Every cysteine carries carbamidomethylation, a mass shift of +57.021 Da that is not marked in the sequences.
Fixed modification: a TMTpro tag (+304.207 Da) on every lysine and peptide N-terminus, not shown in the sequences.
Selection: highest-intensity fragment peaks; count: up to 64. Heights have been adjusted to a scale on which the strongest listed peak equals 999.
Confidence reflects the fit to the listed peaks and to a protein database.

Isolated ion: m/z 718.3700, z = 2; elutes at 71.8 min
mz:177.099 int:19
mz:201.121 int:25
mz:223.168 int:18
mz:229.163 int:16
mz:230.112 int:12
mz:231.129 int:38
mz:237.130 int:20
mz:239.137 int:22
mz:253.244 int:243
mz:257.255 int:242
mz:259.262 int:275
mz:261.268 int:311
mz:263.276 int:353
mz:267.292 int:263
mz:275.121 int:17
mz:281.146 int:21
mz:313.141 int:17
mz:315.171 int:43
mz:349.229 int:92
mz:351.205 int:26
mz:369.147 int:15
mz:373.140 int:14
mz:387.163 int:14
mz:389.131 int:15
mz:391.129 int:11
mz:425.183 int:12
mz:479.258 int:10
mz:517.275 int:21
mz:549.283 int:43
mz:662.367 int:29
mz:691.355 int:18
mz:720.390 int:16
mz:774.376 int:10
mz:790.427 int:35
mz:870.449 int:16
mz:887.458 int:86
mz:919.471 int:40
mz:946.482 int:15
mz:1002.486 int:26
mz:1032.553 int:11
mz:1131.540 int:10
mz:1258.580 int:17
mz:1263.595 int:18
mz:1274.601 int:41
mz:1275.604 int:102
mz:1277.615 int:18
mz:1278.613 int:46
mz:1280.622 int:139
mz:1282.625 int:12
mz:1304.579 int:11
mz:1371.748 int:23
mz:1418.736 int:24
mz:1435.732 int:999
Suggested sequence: EDLQELNDR - probable, 90%
PTMs: only the fixed ones | Calculated monoisotopic mass: 1434.7275 Da | Intensity explained: 33% | Bonds covered: 6 of 8 | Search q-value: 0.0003 | Neutral mass: 1434.725 Da | Stretches of unproven order: N7-R9
Fragment assignments: {"y_4": 517.28, "y_6": 774.38, "y_7": 887.46, "y_8": 1002.49, "b_2": 549.28, "b_3": 662.37, "b_4": 790.43, "b_5": 919.47, "b_6": 1032.55, "y_3-NH3": 387.16, "p": 1435.73}

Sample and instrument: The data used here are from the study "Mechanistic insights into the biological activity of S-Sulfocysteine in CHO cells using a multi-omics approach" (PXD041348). Material from Cricetulus griseus was analysed. Conditions of this sample: run type: fraction series; strain: CHO-K1 GS; material: cells; extract: tryptic peptides, high pH reversed-phase fraction; fraction: fraction 1. The peptides result from digestion with trypsin. Run on timsTOF Pro.